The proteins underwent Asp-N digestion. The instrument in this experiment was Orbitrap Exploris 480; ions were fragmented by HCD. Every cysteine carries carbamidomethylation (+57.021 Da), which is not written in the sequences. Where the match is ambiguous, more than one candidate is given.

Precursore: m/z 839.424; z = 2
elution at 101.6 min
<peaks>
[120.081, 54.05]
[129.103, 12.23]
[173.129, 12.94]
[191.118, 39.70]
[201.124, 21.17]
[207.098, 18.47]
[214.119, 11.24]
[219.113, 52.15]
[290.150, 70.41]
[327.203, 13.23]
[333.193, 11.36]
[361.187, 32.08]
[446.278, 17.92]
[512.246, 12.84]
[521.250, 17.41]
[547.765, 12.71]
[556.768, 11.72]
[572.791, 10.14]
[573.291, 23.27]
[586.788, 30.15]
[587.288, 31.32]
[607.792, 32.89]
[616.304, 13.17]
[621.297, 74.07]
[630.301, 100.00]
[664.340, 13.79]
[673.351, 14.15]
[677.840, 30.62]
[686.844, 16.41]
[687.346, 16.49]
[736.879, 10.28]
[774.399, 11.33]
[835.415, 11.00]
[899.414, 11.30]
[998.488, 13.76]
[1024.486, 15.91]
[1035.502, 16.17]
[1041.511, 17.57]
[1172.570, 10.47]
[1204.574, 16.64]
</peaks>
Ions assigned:
- 207.098: y2
- 1041.511: y9
- 1204.574: y10
- 219.113: b2
- 290.150: b3
- 361.187: b4
- 774.399: b7
- 1035.502: b9
- 1172.570: b10
- 586.788: b10++
- 630.301: b11++
- 686.844: b12++
- 1024.486: y9-NH3
- 621.297: b11-H2O++
- 677.840: b12-H2O++
- 191.118: a2
- 333.193: a4
- 173.129: int(SL-CO)
- 201.124: int(SL)
- 214.119: int(AAA)
- 327.203: int(AAAL)
- 120.081: imm. F
- 587.288: b10++ isotope
- 687.346: b12++ isotope
Match: FAAALYHFNHSLVTS (0.99)
Modifications: none
Monoisotopic mass: 1676.8311 Da
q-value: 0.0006